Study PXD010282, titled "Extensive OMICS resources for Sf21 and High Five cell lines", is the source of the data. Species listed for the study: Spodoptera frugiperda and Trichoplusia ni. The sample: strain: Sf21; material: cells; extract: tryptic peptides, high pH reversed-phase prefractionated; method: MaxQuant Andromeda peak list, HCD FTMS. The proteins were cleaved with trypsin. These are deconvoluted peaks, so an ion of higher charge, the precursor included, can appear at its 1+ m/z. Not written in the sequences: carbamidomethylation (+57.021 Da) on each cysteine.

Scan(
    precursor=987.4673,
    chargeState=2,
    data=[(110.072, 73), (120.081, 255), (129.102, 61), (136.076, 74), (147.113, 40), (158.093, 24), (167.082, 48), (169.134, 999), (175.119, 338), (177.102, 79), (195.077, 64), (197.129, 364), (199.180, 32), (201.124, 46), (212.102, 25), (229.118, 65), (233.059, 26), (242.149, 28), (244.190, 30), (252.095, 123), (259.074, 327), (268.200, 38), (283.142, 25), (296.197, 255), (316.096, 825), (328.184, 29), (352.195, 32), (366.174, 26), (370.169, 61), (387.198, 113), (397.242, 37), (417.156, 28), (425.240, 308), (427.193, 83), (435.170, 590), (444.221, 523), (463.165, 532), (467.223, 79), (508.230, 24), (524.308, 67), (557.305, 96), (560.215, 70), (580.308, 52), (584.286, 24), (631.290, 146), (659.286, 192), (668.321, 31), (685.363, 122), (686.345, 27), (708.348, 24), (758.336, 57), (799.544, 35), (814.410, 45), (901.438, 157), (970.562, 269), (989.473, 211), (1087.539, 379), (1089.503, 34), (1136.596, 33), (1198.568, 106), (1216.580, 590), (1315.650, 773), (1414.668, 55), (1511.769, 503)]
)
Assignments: y1 +R at 175.119; y3 +PD at 387.198; y4 +G at 444.221; y5 +I at 557.305; y6 +Q at 685.363; y7 +E at 814.410; y8 +S at 901.438; y10 +VS at 1087.539; y11 +E at 1216.580; y12 +V at 1315.650; y14 +PV at 1511.769; b2 +[Gln->pyro-Glu]-QM[Oxidation] at 259.074; b3 +G at 316.096; b4 +F at 463.165; b5 +P at 560.215; b6 +V at 659.286; y1-NH3 at 158.093; y3-NH3 at 370.169; y4-NH3 at 427.193; y11-H2O at 1198.568; b2-CH4SO at 195.077; a4 at 435.170; a6 at 631.290; internal PV-CO at 169.134; internal PV at 197.129; internal VE-CO at 201.124; internal VE at 229.118; internal QI at 242.149; internal PVV at 296.197; internal VVE at 328.184; internal PVVE at 425.240; internal PVVEV at 524.308; Imm-F at 120.081
Rank 1: [Gln->pyro-Glu]-QM[Oxidation]GFPVVEVSSEQIGPDR [near certain, 99%]
PTMs: cyclisation to pyroglutamate on the N-terminus and oxidation on M2; Formula: C85H132N22O30S; Theoretical neutral mass: 1972.9200 Da; Mass error: +0.0 ppm; Matched intensity: 84%; Cleavages seen: 14 of 17; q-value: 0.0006; Source protein: Aminopeptidase (LOC118272319, A0A9R0DLI3); Precursor neutral mass: 1972.920 Da